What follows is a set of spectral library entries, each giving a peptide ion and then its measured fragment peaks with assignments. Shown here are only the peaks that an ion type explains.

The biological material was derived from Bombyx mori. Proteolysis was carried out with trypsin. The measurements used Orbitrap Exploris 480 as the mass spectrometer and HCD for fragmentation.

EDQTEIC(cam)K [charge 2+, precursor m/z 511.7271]
307.144   100 (y2); 650.317   42 (y5)
227.066   41 (b2-H2O); 420.227   40 (y3)
147.113   35 (y1); 129.102   27 (y1-H2O)
549.273   25 (y4); 761.352   20 (y6-NH3)
355.125   18 (b3-H2O); 130.086   17 (y1-NH3)
244.092   16 (int. DQ); 531.258   15 (y4-H2O)
133.043   14 (Imm-C(cam)); 289.133   13 (y2-H2O)
217.081   10 (a2); 231.098   10 (int. TE)
274.123   10 (int. IC(cam)); 778.380   9 (y6)
213.088   9 (int. TE-H2O); 380.688   6 (y6-H2O++)
893.404   6 (y7); 456.175   6 (b4-H2O)
245.078   5 (b2); 344.184   5 (int. TEI)
290.116   5 (y2-NH3); 760.368   4 (y6-H2O)
Posterior probability: 0.99

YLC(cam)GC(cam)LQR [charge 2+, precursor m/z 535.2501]
136.076   100 (Imm-Y); 793.346   80 (y6)
249.160   50 (a2); 633.315   34 (y5)
175.119   22 (y1); 133.043   19 (Imm-C(cam))
906.430   14 (y7); 277.155   7 (b2)
416.261   5 (y3); 378.091   5 (int. C(cam)GC(cam))
303.179   5 (y2); 242.151   5 (int. LQ)
158.092   5 (y1-NH3); 776.313   4 (y6-NH3)
218.060   4 (int. C(cam)G); 286.151   4 (y2-NH3)
397.178   4 (y6++); 112.087   4 (Imm-R-NH3)
Posterior probability: 0.99